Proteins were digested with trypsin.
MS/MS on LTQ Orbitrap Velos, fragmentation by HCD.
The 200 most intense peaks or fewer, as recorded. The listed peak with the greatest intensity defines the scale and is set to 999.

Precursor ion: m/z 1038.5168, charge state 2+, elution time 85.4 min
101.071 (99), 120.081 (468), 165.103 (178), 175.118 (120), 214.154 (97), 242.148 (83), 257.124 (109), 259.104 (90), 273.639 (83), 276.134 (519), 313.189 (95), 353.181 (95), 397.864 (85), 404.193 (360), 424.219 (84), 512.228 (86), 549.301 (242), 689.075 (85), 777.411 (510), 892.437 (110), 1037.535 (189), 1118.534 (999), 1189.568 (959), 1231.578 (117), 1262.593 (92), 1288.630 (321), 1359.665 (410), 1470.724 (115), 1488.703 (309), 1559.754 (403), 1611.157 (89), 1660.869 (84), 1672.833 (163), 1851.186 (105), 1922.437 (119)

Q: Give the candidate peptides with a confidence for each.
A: {"FQQLAEAVAPEDVESVTSR": "almost certain, 99%"}

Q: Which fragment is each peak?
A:
* 101.071 = immonium Q
* 120.081 = immonium F
* 175.118 = y1
* 214.154 = int. QL-CO
* 242.148 = int. QL
* 257.124 = int. QQ
* 259.104 = b2-NH3
* 276.134 = b2
* 313.189 = int. QLA
* 404.193 = b3
* 549.301 = y5
* 777.411 = y7
* 892.437 = y8
* 1118.534 = y10
* 1189.568 = y11
* 1288.630 = y12
* 1359.665 = y13
* 1470.724 = y14-H2O
* 1488.703 = y14
* 1559.754 = y15
* 1672.833 = y16

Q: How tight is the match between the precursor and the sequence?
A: With a calculated m/z of 1038.5158, the error comes to +0.9 ppm.